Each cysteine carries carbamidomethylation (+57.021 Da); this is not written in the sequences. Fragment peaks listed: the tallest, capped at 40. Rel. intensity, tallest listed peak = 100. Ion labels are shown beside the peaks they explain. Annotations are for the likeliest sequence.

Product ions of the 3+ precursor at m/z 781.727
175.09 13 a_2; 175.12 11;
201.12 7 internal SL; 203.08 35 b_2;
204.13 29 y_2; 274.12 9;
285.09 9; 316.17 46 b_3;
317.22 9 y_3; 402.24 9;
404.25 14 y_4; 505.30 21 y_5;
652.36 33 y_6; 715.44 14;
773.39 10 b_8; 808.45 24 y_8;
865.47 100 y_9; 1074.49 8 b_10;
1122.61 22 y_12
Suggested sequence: MAILGDTAWDFGSLGGVFTSIGK (0.35) or MAILGDTAWDFGSLGGVFTSLGK (0.30) or MAILGDTAWDFGSIGGVFTSIGK (0.30)
The sequence fits with Ile and with Leu.

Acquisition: Species in the dataset: Aedes aegypti and Dengue virus. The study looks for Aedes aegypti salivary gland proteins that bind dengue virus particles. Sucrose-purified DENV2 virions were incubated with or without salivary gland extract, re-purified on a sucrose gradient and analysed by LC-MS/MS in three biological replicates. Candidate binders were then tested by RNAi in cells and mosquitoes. Enzyme used for proteolysis: trypsin.